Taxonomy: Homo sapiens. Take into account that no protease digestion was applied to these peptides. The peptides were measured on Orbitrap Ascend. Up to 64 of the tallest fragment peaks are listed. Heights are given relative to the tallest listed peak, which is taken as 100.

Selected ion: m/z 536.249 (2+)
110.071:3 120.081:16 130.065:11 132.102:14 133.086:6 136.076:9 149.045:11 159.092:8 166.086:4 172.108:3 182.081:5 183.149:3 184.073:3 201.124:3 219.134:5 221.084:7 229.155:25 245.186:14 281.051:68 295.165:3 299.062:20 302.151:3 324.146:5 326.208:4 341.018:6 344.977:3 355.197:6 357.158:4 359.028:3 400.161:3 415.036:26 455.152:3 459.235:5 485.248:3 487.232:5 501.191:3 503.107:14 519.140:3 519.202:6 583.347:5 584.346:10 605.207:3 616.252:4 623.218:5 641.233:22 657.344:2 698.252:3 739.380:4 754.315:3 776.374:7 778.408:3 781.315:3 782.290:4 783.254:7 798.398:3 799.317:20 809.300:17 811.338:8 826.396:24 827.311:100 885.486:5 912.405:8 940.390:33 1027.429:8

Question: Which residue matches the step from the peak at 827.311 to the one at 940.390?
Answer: A difference of 113.079 is observed; it matches leucine or isoleucine (L/I), residue mass 113.084.

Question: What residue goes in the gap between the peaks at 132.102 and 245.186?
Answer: The separation is 113.084, consistent with leucine or isoleucine (L/I) at residue mass 113.084.

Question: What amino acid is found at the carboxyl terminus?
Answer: That is leucine or isoleucine (L/I).

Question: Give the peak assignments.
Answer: 132.102 [y1 +L], 245.186 [y2 +I], 324.146 [b2 +WH], 641.233 [b5 +DSD], 827.311 [b6 +W], 940.390 [b7 +I], 623.218 [b5-H2O], 809.300 [b6-H2O], 799.317 [a6], 912.405 [a7], 455.152 [HDSD internal], 110.071 [imm(H)], 159.092 [imm(W)]

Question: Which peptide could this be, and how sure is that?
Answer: WHDSDWIL
Est. probability: 95%